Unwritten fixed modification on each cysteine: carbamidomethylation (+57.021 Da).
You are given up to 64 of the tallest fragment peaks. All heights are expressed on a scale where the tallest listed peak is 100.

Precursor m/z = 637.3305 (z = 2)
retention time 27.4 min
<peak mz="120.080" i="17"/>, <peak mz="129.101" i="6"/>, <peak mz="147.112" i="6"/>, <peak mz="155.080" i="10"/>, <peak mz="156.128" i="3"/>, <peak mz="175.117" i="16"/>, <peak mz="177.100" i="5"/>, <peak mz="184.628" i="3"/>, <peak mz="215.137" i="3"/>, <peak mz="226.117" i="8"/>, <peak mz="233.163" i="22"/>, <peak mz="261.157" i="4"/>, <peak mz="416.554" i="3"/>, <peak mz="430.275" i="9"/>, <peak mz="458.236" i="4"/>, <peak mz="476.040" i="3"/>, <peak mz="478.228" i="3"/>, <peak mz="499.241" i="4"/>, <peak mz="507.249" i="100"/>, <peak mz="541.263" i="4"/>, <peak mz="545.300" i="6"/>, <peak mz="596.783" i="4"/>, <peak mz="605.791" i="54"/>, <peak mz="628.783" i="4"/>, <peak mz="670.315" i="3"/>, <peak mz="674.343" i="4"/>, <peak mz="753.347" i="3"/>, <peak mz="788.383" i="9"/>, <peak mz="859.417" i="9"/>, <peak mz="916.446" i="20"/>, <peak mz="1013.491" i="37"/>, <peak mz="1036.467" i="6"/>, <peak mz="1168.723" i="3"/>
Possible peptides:
  FIPGANEDGVVR [99%]
Monoisotopic mass: 1272.6463 Da; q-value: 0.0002; Neutral mass: 1272.646 Da; Order not fixed by the main ion series: F1-I2, G9-V11
Peak assignments: {"120.08": "imm(F)", "155.08": "int(PG)", "175.12": "y1", "226.12": "int(PGA)", "233.16": "a2", "261.16": "b2", "430.28": "y4", "507.25": "y10++", "545.30": "y5", "674.34": "y6", "788.38": "y7", "859.42": "y8", "916.45": "y9", "1013.49": "y10"}

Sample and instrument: Digestion protease: trypsin. Peptides were fragmented with HCD and the spectra were recorded on Orbitrap Exploris 480.